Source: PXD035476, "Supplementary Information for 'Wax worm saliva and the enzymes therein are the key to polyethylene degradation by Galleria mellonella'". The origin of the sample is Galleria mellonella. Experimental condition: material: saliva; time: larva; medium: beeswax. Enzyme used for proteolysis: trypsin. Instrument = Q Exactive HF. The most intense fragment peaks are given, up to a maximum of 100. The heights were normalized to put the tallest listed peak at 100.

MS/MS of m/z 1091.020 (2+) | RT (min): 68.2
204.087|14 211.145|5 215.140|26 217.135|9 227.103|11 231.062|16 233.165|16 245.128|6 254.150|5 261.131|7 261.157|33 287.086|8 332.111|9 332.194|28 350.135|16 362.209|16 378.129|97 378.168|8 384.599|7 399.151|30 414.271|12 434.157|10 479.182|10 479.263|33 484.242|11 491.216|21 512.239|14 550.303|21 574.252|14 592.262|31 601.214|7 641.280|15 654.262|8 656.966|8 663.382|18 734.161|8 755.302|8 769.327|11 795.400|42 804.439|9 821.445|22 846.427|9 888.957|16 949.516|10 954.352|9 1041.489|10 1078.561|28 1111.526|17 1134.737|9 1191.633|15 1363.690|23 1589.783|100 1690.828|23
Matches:
1. DDFLTPEGDIEQSALAFANK (99%)
Mods: none
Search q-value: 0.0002
Source protein: Hemocytin (LOC113515727, A0ABM3N1K1)
Fragment matches:
261.157: y2
332.194: y3
479.263: y4
550.303: y5
663.382: y6
821.445: y8
949.516: y9
1078.561: y10
1191.633: y11
1363.690: y13
1589.783: y15
795.400: y15 2+
1690.828: y16
231.062: b2
378.129: b3
491.216: b4
592.262: b5
804.439: y8-NH3
574.252: b5-H2O
350.135: a3
215.140: internal LT
227.103: internal PE
362.209: internal FLT
399.151: internal PEGD
512.239: internal PEGDI
641.280: internal PEGDIE